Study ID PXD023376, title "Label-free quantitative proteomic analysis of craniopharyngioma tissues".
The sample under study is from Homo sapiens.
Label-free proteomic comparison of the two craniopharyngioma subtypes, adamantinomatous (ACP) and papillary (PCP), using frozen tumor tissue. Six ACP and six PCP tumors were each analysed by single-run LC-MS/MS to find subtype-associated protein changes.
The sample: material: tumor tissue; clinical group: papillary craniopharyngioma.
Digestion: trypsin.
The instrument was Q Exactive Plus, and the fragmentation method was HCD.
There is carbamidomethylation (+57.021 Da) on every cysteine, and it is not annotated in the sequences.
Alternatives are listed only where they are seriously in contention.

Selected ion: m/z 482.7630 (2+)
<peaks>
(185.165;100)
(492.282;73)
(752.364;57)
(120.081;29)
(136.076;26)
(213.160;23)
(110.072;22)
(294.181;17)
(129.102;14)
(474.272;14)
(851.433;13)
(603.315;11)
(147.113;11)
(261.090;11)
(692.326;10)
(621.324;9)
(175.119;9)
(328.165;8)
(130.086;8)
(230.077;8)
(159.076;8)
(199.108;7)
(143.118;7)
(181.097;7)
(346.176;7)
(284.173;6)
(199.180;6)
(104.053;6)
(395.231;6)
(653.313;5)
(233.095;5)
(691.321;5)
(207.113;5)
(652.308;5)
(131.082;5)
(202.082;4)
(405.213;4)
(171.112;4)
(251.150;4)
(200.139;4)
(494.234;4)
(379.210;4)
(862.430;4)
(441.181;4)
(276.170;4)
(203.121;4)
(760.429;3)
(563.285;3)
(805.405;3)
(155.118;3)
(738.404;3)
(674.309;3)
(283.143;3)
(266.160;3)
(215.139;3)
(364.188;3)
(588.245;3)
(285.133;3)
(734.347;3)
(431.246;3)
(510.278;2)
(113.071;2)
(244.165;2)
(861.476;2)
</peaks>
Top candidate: LVMEPTFK
P(correct): 0.99
Chemical formula: C45H73N9O12S | Intensity explained: 68% | Bond coverage: 7 of 7 | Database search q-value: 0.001 | From protein: Presequence protease, mitochondrial (PITRM1, Q5JRX3) | Location: 842-849 | Observed mass: 963.511 Da
Fragment assignments:
Imm-M 104.053
Imm-F 120.081
y1-H2O 129.102
y1-NH3 130.086
y1 147.113
internal PT-CO 171.112
internal PT-H2O 181.097
a2 185.165
internal PT 199.108
b2 213.160
internal ME-CO 233.095
internal ME 261.090
y2-H2O 276.170
y2 294.181
internal PTF-H2O 328.165
internal PTF 346.176
y3 395.231
y4-H2O 474.272
y4 492.282
y5-H2O 603.315
y5 621.324
y6-H2O 734.347
y6 752.364
y7 851.433